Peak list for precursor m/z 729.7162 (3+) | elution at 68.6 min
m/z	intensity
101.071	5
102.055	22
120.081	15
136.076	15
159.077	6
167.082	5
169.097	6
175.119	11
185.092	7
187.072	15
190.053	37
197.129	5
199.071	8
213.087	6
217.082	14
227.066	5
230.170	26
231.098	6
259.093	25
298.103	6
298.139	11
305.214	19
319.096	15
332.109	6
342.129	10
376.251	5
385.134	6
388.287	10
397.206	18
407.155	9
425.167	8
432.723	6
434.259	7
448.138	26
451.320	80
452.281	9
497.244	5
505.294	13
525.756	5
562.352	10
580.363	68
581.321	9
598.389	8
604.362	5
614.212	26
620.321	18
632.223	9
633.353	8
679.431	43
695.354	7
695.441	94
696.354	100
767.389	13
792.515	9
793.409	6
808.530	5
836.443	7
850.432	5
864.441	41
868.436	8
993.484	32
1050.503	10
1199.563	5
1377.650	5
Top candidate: [+304.2071]-FEDPAEGEDTLVEK[+304.2071]
Certainty: very strong
PTMs: a TMTpro tag on the N-terminus and a TMTpro tag on K14; Share of listed intensity explained: 54%; Bonds covered: 11 of 13; Observed mass: 2186.127 Da; Order not shown by the fragments: E8-T10
Interpreted peaks: 696.35 [b3], 451.32 [y1], 580.36 [y2], 679.43 [y3], 864.44 [b5], 993.48 [b6], 102.06 [E immonium], 305.21 [intact tag], 187.07 [EG internal], 120.08 [F immonium], 217.08 [DT internal], 298.14 [PAE internal], 1050.50 [b7], 562.35 [y2-H2O], 342.13 [EDP internal], 452.28 [b1], 581.32 [b2], 792.52 [y4], 868.44 [y13²⁺], 199.07 [DT-H2O internal], 185.09 [DP-CO internal], 836.44 [a5], 169.10 [PA internal], 793.41 [b4], 213.09 [DP internal], 159.08 [EG-CO internal]

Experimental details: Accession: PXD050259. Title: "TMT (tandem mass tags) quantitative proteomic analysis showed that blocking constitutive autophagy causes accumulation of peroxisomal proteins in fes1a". Taxonomy: Arabidopsis thaliana. The sample: material: seedlings; medium: MS solid medium. The digesting enzyme was trypsin. Data were collected with HCD fragmentation on Q Exactive HF.